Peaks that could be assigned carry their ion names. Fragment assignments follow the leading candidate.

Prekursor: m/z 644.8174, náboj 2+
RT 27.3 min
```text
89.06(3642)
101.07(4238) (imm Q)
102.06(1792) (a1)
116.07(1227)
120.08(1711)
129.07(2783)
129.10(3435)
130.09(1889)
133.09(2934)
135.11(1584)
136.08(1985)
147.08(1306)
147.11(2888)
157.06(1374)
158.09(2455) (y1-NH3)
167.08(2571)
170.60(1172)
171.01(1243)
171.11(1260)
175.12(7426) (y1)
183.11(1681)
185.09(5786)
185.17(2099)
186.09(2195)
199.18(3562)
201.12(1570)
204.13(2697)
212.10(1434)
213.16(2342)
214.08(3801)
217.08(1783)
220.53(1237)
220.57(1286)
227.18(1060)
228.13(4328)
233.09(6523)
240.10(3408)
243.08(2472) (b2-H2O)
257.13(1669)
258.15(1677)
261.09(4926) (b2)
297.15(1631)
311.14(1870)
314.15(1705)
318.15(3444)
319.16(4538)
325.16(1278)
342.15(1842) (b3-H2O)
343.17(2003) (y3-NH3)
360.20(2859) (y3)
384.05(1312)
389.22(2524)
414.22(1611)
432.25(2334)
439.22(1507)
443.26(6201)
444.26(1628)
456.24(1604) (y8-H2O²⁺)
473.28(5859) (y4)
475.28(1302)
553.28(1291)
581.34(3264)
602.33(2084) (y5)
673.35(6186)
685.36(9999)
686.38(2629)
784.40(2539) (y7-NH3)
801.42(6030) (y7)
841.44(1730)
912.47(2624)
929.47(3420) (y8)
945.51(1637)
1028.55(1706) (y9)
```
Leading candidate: EMVQQAELGQR
ID confidence: high, 99%
Alternative assignments: none in contention
Mods: none
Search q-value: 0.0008
Neutral mass: 1287.620 Da
Residues whose order the peaks leave open: E1-M2, Q5-A6, G9-Q10

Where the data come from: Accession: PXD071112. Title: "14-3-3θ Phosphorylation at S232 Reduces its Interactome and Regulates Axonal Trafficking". This sample is of Mus musculus origin. Cleaved with trypsin. Acquisition: HCD on LTQ Orbitrap Velos.